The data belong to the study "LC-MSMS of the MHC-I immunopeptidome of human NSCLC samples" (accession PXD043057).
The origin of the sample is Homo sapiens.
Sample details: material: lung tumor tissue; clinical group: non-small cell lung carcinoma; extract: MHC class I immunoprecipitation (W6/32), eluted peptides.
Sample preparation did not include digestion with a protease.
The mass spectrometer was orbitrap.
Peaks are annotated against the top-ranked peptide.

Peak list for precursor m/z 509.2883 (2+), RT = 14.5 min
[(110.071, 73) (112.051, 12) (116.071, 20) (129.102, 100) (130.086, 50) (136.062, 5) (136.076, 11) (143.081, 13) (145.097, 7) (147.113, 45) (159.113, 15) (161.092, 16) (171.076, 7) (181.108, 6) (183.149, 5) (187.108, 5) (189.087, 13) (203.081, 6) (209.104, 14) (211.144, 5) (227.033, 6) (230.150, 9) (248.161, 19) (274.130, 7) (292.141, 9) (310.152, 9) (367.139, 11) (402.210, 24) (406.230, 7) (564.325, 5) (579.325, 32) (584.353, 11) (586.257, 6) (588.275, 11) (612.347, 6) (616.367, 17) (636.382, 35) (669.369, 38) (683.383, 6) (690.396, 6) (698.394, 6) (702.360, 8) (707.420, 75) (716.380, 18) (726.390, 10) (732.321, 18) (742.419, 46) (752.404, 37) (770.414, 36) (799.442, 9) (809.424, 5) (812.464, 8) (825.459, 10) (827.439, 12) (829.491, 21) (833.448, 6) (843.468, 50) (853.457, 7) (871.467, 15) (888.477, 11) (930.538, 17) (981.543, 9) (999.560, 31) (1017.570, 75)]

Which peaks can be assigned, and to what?
y1-H2O: 129.102
precursor: 1017.570
a9: 843.468
y1-NH3: 130.086
a8: 742.419
y1: 147.113
b7: 669.369
b8-H2O: 752.404
b8: 770.414
b4: 402.210
y8: 829.491
y2: 248.161
y9: 930.538
y6: 616.367
a2: 161.092
b9: 871.467
b2: 189.087
a6: 584.353
y2-H2O: 230.150
y8-NH3: 812.464
b9-H2O: 853.457
y4: 406.230
b2-H2O: 171.076
b6: 612.347

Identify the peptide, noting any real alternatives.
1) STGRPLGTTK 0.99

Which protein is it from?
UPF0461 protein C5orf24 (C5orf24, Q7Z6I8), residues 105 to 114.

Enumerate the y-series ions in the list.
y1, y2, y4, y6, y8 and y9.

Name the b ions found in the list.
b2, b4, b6, b7, b8 and b9.

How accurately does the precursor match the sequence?
Calculation gives m/z 509.2880, hence an error of +0.6 ppm.